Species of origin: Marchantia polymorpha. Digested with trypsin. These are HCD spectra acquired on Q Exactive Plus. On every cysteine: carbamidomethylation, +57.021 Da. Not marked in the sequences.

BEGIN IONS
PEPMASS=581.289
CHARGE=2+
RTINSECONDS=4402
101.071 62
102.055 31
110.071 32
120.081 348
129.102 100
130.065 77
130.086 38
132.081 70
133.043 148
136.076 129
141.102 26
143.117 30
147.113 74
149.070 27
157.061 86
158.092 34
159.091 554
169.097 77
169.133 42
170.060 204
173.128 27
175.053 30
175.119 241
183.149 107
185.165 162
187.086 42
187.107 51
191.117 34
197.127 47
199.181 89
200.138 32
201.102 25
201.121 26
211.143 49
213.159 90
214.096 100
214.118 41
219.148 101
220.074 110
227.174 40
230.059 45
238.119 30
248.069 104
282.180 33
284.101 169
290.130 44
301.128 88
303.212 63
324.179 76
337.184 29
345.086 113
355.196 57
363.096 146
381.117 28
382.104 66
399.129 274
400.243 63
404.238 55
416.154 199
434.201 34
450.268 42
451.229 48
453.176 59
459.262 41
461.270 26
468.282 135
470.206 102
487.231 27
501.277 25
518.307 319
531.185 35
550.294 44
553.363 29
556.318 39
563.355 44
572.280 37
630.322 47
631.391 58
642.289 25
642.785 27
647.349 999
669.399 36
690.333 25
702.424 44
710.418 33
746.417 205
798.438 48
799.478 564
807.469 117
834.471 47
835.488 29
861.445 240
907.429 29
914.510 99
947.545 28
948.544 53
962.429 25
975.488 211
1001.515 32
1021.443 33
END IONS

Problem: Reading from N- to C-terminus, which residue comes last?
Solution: R, arginine.

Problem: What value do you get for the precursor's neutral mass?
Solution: 1160.563 Da = 2 × (m/z − 1.00728).

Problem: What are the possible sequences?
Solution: WNDVPVFER
Confidence in the match: 0.99

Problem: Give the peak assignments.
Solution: imm. E 102.055, imm. F 120.081, y1-NH3 158.092, imm. W 159.091, int. VP-CO 169.133, y1 175.119, int. VP 197.127, b2-NH3 284.101, b2 301.128, y5²⁺ 324.179, b3-NH3 399.129, b3 416.154, y3-NH3 434.201, y3 451.229, y4 550.294, parent-H2O²⁺ 572.280, y5-NH3 630.322, y5 647.349, y6 746.417, y7 861.445, y8 975.488

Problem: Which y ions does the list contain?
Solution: y1, y3, y4, y5, y6, y7 and y8.

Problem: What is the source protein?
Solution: Aldehyde dehydrogenase domain-containing protein (AXG93_3217s1330, A0A176VWI3), residues 78 to 86.

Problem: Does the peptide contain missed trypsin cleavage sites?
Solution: No missed sites.